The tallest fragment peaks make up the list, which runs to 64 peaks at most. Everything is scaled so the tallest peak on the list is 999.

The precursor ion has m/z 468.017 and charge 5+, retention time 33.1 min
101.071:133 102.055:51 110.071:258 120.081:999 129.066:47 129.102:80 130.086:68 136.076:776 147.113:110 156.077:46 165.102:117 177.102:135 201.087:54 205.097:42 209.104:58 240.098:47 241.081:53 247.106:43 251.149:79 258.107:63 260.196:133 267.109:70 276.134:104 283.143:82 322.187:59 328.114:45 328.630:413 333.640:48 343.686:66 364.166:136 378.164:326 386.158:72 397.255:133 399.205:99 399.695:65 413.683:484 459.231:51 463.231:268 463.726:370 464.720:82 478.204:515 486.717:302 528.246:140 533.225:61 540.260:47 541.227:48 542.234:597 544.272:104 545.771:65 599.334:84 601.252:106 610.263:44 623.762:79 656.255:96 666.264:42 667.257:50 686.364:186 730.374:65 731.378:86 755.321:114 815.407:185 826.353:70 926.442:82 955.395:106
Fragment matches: 101.071 Imm-Q, 102.055 Imm-E, 110.071 Imm-H, 120.081 Imm-F, 129.102 y1-H2O, 130.086 y1-NH3, 136.076 Imm-Y, 147.113 y1, 201.087 internal AE, 209.104 internal AH, 240.098 internal EQ-H2O, 251.149 internal HL, 258.107 internal EQ, 260.196 y2, 267.109 b2, 276.134 internal FQ, 322.187 internal AHL, 328.630 b5 2+, 343.686 y6 2+, 378.164 b6 2+, 386.158 b3-H2O, 397.255 y3, 399.205 y7-H2O 2+, 399.695 y7-NH3 2+, 413.683 b7 2+, 463.231 y8-H2O 2+, 463.726 y8-NH3 2+, 478.204 b8 2+, 533.225 b9-H2O 2+, 541.227 b4, 542.234 b9 2+, 545.771 y9 2+, 599.334 y5, 623.762 b10 2+, 656.255 b5, 686.364 y6, 755.321 b6, 815.407 y7, 826.353 b7, 926.442 y8-NH3, 955.395 b8
Ranked matches:
* HEHHDVAEQYFQESMAHLK - confident
Monoisotopic mass: 2335.0440 Da | Explained intensity: 80% | Cleavages seen: 14 of 18 | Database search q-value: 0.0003

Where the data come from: Sample details: run type: standard; material: synthetic tryptic peptide pool. Acquired on Orbitrap Fusion ETD with HCD. The sample consists of synthetic peptides.